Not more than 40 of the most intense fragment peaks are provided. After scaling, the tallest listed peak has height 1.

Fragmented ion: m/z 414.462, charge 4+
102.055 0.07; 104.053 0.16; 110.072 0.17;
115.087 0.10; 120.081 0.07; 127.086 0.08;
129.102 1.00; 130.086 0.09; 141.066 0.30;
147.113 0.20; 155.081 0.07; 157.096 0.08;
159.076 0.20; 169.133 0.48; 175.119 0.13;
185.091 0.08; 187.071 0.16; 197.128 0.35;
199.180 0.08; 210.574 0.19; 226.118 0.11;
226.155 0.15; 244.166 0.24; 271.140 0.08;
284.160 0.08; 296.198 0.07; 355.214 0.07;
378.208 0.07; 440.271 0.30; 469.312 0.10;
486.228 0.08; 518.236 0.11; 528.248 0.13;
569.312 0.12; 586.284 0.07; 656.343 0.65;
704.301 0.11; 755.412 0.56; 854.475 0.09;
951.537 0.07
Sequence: ADNKGMSPVVSEHRK
Estimated confidence: 99%
Modifications: none; Protein: Ataxin-2 (Atxn2, O70305); Location: 747-761; Measured neutral mass: 1653.819 Da; Stretches of unproven order: A1-D2, N3-G5, M6-S7, H13-R14
Peak annotations: y1 (147.113); y3 (440.271); y4 (569.312); y5 (656.343); y6 (755.412); y6++ (378.208); y7 (854.475); y8 (951.537); b2 (187.071); b5 (486.228); b7 (704.301); y1-H2O (129.102); y1-NH3 (130.086); a2 (159.076); internal SP-CO (157.096); internal PV-CO (169.133); internal SP (185.091); internal PV (197.128); internal SPV (284.160); internal PVV (296.198); imm E (102.055); imm M (104.053); imm H (110.072)

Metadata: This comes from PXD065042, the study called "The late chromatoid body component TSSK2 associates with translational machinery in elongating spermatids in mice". The sample analysed here came from Mus musculus. Sample details: strain: C57BL/6; material: testis lysate; treatment: anti-TSSK2 immunoprecipitation; extract: co-immunoprecipitation on Protein G beads. The enzyme used for digestion was trypsin. Instrument: Q Exactive HF, HCD.